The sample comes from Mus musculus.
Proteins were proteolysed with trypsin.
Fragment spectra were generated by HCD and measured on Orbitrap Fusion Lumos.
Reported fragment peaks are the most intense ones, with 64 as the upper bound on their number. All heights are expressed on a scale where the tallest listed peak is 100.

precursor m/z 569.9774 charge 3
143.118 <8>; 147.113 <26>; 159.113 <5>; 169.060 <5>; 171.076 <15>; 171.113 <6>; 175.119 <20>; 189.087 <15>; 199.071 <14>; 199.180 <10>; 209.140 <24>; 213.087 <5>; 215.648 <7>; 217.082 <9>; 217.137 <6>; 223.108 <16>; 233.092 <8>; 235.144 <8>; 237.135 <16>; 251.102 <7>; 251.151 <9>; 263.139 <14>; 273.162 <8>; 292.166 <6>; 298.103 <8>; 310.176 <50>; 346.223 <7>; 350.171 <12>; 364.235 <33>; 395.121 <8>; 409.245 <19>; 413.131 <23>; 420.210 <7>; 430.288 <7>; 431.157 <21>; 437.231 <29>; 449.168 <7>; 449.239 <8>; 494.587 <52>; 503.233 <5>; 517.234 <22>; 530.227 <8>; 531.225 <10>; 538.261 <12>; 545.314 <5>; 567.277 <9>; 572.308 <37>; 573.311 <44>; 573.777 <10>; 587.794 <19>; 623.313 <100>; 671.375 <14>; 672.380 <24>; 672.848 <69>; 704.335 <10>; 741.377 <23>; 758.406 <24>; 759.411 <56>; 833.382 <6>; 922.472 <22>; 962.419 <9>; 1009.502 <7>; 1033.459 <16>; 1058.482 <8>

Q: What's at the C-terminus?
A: Arginine (R)

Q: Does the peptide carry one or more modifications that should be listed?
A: The answer is no.

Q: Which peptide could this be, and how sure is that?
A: LLHVAVSDVNDDVRR, probability 0.99

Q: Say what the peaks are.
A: 623.313 [y_11^2], 672.848 [y_12^2], 494.587 [y_13^3], 364.235 [b_3], 437.231 [y_7^2], 758.406 [b_14-H2O^2], 741.377 [y_13^2], 175.119 [y_1], 587.794 [y_10^2], 538.261 [y_9^2], 199.180 [a_2], 273.162 [y_4^2], 1058.482 [y_9-NH3], 215.648 [y_3^2], 346.223 [b_3-H2O], 430.288 [y_3], 545.314 [y_4]